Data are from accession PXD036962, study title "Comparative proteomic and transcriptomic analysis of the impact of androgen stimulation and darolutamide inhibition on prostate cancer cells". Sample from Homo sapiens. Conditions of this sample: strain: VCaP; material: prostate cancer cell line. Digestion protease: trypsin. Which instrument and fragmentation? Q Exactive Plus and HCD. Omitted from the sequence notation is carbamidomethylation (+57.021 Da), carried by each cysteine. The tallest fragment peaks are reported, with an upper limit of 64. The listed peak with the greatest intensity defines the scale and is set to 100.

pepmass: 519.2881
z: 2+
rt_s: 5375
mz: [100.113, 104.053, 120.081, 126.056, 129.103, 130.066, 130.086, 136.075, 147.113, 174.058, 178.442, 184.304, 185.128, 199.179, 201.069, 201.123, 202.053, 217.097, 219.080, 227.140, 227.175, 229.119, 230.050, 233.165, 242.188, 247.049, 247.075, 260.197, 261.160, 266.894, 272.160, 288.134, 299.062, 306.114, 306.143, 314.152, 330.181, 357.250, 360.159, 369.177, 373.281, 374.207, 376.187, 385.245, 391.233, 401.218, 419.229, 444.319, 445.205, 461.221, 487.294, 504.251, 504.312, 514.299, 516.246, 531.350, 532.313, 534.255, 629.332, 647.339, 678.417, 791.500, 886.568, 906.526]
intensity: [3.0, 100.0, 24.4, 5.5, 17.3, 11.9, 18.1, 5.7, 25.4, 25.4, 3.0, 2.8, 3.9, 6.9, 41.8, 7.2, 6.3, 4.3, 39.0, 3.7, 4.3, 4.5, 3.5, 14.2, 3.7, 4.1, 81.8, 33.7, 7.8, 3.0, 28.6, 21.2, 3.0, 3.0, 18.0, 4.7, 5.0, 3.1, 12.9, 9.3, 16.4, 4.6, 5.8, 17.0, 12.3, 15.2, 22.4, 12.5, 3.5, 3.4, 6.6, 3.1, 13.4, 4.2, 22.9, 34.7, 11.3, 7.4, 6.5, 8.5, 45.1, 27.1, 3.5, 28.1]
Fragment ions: 104.053: imm. M; 120.081: imm. F; 129.103: y1-H2O; 130.086: y1-NH3; 147.113: y1; 185.128: internal-AL; 199.179: internal-LI-CO; 201.123: internal-DL-CO; 219.080: a2; 227.175: internal-LI; 229.119: internal-DL; 233.165: internal-LF-CO; 242.188: y2-H2O; 247.075: b2; 260.197: y2; 261.160: internal-LF; 272.160: internal-SAL; 288.134: internal-FSA-H2O; 306.143: internal-FSA; 360.159: b3; 373.281: y3; 376.187: internal-DLF; 385.245: internal-SALI; 419.229: internal-LFSA; 444.319: y4; 531.350: y5; 678.417: y6; 791.500: y7; 906.526: y8
Proposed peptide: MDLFSALIK
Certainty: 0.99
Other candidates: nothing close
Modified residues: none
Bond coverage: 8 of 8
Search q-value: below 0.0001
Organism: Homo sapiens
Measured neutral mass: 1036.562 Da